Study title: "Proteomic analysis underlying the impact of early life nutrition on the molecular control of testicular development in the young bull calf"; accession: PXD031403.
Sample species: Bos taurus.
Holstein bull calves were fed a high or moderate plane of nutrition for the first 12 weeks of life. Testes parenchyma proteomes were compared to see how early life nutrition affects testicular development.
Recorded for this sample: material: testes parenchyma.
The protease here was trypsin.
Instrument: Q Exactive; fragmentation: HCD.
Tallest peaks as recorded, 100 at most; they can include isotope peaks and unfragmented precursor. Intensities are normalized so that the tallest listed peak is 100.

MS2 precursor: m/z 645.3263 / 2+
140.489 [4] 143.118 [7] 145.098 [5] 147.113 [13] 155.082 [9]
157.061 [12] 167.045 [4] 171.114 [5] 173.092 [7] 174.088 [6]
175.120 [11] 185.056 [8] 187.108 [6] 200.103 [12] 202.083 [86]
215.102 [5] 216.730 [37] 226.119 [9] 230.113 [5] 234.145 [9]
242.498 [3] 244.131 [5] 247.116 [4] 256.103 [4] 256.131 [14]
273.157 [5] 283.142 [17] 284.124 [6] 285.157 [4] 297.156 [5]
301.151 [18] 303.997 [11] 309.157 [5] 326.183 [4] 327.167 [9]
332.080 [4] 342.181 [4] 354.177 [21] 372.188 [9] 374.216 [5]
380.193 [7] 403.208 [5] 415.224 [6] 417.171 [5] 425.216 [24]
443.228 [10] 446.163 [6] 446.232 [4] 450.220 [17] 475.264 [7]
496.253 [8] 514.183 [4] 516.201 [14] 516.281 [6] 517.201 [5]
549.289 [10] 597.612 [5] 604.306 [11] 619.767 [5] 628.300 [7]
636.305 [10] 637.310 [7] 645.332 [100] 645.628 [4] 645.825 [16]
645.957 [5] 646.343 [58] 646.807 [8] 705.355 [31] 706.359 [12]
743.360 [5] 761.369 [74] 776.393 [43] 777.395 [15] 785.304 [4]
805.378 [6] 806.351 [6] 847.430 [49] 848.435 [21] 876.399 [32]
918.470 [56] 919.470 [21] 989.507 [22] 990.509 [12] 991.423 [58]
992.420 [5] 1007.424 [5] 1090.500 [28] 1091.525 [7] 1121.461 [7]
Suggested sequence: GAATAAAATETAQR
Match probability: 0.99
Modified residues: none
Bonds covered: 10 of 13
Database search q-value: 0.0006
Measured neutral mass: 1288.638 Da
Specificity: one end was not made by the enzyme
Order taken from the database: G1-A3, A12-Q13
Ions assigned: 175.120 (y1), 200.103 (b3), 226.119 (int(AAT-H2O)), 244.131 (int(AAT)), 273.157 (a4), 283.142 (b4-H2O), 285.157 (int(AAAA)), 301.151 (b4), 354.177 (b5-H2O), 372.188 (b5), 374.216 (y3), 425.216 (b6-H2O), 443.228 (b6), 475.264 (y4), 496.253 (b7-H2O), 604.306 (y5), 645.332 (parent²⁺), 705.355 (y6), 706.359 (y6 isotope), 776.393 (y7), 777.395 (y7 isotope), 847.430 (y8), 848.435 (y8 isotope), 918.470 (y9), 919.470 (y9 isotope), 989.507 (y10), 990.509 (y10 isotope)